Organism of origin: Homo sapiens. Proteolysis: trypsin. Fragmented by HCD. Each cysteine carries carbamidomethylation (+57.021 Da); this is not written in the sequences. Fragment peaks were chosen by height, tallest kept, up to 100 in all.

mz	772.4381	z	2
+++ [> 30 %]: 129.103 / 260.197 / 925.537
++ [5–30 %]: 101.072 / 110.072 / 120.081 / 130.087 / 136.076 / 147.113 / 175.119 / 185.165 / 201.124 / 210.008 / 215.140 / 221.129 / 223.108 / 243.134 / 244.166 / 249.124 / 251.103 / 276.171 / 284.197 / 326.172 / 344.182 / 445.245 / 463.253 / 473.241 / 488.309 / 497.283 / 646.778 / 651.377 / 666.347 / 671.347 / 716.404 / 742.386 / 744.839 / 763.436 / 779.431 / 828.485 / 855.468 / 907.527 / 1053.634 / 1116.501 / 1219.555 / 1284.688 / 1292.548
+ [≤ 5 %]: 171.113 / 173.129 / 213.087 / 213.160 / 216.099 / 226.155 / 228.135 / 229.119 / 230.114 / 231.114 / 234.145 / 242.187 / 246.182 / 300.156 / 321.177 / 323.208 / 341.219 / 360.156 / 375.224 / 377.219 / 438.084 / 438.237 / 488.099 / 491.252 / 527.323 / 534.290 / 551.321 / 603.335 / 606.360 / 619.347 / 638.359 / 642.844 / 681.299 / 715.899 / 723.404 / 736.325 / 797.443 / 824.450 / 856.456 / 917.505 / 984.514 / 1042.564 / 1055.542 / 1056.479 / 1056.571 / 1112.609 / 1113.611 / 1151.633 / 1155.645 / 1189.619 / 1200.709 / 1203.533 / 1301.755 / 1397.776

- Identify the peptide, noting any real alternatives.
  LETFKPPKDIDLK - near certain, 99%

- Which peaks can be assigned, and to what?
  147.11 = y1, 260.20 = y2, 375.22 = y3, 488.31 = y4, 603.34 = y5, 828.49 = y7, 925.54 = y8, 1053.63 = y9, 527.32 = y9 2+, 1200.71 = y10, 1301.76 = y11, 651.38 = y11 2+, 715.90 = y12 2+, 243.13 = b2, 344.18 = b3, 491.25 = b4, 619.35 = b5, 716.40 = b6, 1056.57 = b9, 1284.69 = b11, 642.84 = b11 2+, 1397.78 = b12, 129.10 = y1-H2O, 130.09 = y1-NH3, 242.19 = y2-H2O, 907.53 = y8-H2O, 326.17 = b3-H2O, 473.24 = b4-H2O, 215.14 = a2, 463.25 = a4, 763.44 = parent-H2O 2+, 201.12 = internal DI-CO, 221.13 = internal TF-CO, 226.16 = internal KP, 229.12 = internal DI, 231.11 = internal TF-H2O, 249.12 = internal TF, 276.17 = internal FK, 323.21 = internal KPP, 377.22 = internal TFK, 438.24 = internal PPKD, 551.32 = internal PPKDI, 666.35 = internal PPKDID, 120.08 = imm. F

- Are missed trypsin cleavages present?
  No cut occurred after K8, so the count is 1.

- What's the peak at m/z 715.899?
  For m/z 715.899, the assignment is y12 2+: the last 12 residues (ETFKPPKDIDLK), charge 2+.

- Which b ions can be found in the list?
  b2, b3, b4, b5, b6, b9, b11 and b12.